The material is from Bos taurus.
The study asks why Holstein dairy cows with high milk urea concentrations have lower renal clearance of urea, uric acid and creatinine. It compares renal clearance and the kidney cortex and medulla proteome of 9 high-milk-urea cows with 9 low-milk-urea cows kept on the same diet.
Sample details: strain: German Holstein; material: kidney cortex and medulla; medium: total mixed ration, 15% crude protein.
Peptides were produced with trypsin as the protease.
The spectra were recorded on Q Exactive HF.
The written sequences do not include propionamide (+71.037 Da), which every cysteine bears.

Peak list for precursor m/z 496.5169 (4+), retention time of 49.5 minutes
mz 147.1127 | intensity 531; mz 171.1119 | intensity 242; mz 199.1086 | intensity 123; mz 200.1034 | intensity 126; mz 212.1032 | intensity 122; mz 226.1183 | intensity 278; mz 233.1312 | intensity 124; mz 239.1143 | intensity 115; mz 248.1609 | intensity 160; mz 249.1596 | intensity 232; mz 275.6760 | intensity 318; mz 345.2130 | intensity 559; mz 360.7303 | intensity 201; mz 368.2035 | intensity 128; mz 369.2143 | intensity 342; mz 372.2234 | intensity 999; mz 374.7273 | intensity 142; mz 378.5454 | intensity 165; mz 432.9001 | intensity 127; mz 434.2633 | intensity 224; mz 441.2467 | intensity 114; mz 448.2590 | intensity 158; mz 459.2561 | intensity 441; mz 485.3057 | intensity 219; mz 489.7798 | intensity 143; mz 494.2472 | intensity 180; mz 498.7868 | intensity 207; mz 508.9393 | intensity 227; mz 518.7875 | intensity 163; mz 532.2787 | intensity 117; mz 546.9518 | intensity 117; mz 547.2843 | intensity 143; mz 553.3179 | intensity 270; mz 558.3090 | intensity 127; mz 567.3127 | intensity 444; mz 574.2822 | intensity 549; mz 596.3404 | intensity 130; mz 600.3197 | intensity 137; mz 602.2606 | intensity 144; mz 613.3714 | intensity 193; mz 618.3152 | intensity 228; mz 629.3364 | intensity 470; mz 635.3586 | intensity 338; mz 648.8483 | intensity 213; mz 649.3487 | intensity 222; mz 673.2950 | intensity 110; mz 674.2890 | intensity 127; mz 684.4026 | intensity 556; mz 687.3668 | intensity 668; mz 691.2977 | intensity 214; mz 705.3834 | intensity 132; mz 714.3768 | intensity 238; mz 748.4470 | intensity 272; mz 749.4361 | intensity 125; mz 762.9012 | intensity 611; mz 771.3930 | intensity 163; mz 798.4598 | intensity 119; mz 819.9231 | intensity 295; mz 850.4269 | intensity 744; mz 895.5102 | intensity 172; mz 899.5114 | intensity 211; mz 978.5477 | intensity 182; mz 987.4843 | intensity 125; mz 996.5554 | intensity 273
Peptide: PNRPLGLFTHYIDNPTK, confident
Modifications: none; Chemical formula: C91H139N25O25; Monoisotopic mass: 1982.0374 Da; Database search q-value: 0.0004; Measured neutral mass: 1982.038 Da; Order not fixed by the main ion series: L5-G6
Assigned peaks:
mz 147.1127 | intensity 531 | id y1; mz 171.1119 | intensity 242 | id int(LG); mz 199.1086 | intensity 123 | id int(PT); mz 200.1034 | intensity 126 | id ?; mz 212.1032 | intensity 122 | id b2; mz 226.1183 | intensity 278 | id ?; mz 233.1312 | intensity 124 | id b4^2; mz 239.1143 | intensity 115 | id int(TH); mz 248.1609 | intensity 160 | id y2; mz 249.1596 | intensity 232 | id ?; mz 275.6760 | intensity 318 | id ?; mz 345.2130 | intensity 559 | id y3; mz 360.7303 | intensity 201 | id ?; mz 368.2035 | intensity 128 | id b3; mz 369.2143 | intensity 342 | id ?; mz 372.2234 | intensity 999 | id ?; mz 374.7273 | intensity 142 | id b7^2; mz 378.5454 | intensity 165 | id b10^3; mz 432.9001 | intensity 127 | id b11^3; mz 434.2633 | intensity 224 | id ?; mz 441.2467 | intensity 114 | id y4-H2O; mz 448.2590 | intensity 158 | id b8^2; mz 459.2561 | intensity 441 | id y4; mz 485.3057 | intensity 219 | id ?; mz 489.7798 | intensity 143 | id b9-H2O^2; mz 494.2472 | intensity 180 | id y8^2; mz 498.7868 | intensity 207 | id b9^2; mz 508.9393 | intensity 227 | id b13^3; mz 518.7875 | intensity 163 | id ?; mz 532.2787 | intensity 117 | id ?; mz 546.9518 | intensity 117 | id b14^3; mz 547.2843 | intensity 143 | id b14^3 13C; mz 553.3179 | intensity 270 | id ?; mz 558.3090 | intensity 127 | id b10-H2O^2; mz 567.3127 | intensity 444 | id b10^2; mz 574.2822 | intensity 549 | id y5; mz 596.3404 | intensity 130 | id ?; mz 600.3197 | intensity 137 | id ?; mz 602.2606 | intensity 144 | id ?; mz 613.3714 | intensity 193 | id ?; mz 618.3152 | intensity 228 | id ?; mz 629.3364 | intensity 470 | id y16^3; mz 635.3586 | intensity 338 | id b6; mz 648.8483 | intensity 213 | id b11^2; mz 649.3487 | intensity 222 | id b11^2 13C; mz 673.2950 | intensity 110 | id ?; mz 674.2890 | intensity 127 | id ?; mz 684.4026 | intensity 556 | id ?; mz 687.3668 | intensity 668 | id y6; mz 691.2977 | intensity 214 | id ?; mz 705.3834 | intensity 132 | id b12^2; mz 714.3768 | intensity 238 | id ?; mz 748.4470 | intensity 272 | id b7; mz 749.4361 | intensity 125 | id ?; mz 762.9012 | intensity 611 | id b13^2; mz 771.3930 | intensity 163 | id ?; mz 798.4598 | intensity 119 | id ?; mz 819.9231 | intensity 295 | id b14^2; mz 850.4269 | intensity 744 | id y7; mz 895.5102 | intensity 172 | id b8; mz 899.5114 | intensity 211 | id ?; mz 978.5477 | intensity 182 | id b9-H2O; mz 987.4843 | intensity 125 | id y8; mz 996.5554 | intensity 273 | id b9